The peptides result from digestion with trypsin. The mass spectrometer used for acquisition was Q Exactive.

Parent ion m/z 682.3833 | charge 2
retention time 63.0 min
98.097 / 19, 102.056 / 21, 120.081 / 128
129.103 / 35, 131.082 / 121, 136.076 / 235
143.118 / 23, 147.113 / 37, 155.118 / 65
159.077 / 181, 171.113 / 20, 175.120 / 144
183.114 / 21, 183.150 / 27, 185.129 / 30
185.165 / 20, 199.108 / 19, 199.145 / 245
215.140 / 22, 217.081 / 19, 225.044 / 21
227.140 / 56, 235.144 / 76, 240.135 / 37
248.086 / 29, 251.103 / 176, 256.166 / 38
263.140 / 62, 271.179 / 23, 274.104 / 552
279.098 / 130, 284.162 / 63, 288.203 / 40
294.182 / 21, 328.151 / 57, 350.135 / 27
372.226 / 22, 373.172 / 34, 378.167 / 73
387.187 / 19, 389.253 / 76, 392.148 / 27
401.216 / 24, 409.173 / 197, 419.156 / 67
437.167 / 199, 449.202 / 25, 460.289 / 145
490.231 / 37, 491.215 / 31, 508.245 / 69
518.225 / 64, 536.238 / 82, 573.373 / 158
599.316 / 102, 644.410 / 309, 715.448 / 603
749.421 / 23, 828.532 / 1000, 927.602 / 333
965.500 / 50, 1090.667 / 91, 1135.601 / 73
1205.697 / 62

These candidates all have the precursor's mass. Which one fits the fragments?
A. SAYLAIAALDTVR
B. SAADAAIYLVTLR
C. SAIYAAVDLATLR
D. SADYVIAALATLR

Option D, SADYVIAALATLR.

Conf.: 0.99
Fragment ions:
m/z 131.082: a2
m/z 136.076: imm(Y)
m/z 159.077: b2
m/z 175.120: y1
m/z 185.129: int(IA)
m/z 215.140: int(TL)
m/z 235.144: int(YV-CO)
m/z 251.103: int(DY-CO)
m/z 256.166: int(IAA)
m/z 263.140: int(YV)
m/z 271.179: y2-NH3
m/z 274.104: b3
m/z 279.098: int(DY)
m/z 288.203: y2
m/z 350.135: int(ADY)
m/z 372.226: y3-NH3
m/z 378.167: int(DYV)
m/z 389.253: y3
m/z 409.173: a4
m/z 419.156: b4-H2O
m/z 437.167: b4
m/z 449.202: int(ADYV)
m/z 460.289: y4
m/z 508.245: a5
m/z 518.225: b5-H2O
m/z 536.238: b5
m/z 573.373: y5
m/z 644.410: y6
m/z 715.448: y7
m/z 828.532: y8
m/z 927.602: y9
m/z 1090.667: y10
m/z 1205.697: y11